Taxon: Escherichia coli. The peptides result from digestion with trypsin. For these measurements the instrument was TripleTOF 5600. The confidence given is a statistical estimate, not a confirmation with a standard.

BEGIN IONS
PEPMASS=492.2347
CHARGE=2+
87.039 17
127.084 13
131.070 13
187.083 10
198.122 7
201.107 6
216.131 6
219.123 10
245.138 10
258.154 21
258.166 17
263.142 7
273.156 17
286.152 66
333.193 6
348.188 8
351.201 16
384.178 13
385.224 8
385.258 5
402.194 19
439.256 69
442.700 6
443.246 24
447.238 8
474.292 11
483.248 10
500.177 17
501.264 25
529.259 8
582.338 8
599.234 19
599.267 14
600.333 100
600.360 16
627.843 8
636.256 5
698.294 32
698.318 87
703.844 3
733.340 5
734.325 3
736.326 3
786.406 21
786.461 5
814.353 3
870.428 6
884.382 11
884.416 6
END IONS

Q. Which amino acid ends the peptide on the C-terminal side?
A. K (lysine).

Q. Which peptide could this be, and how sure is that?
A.
1) VWVVEGS[+79.9663]K (firm)

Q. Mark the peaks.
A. y2-98 = 216.131, y3-98 = 273.156, b2 = 286.152, b3 = 385.224, y4-98 = 402.194, y7^2 = 442.700, precursor-98^2 = 443.246, y4 = 500.177, y5-98 = 501.264, y5 = 599.234, y6-98 = 600.333, y6 = 698.318, y7-98 = 786.406, y7 = 884.382

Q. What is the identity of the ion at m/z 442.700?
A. m/z 442.700 is identified as y7^2, representing the last 7 residues (WVVEGSK), charge 2+.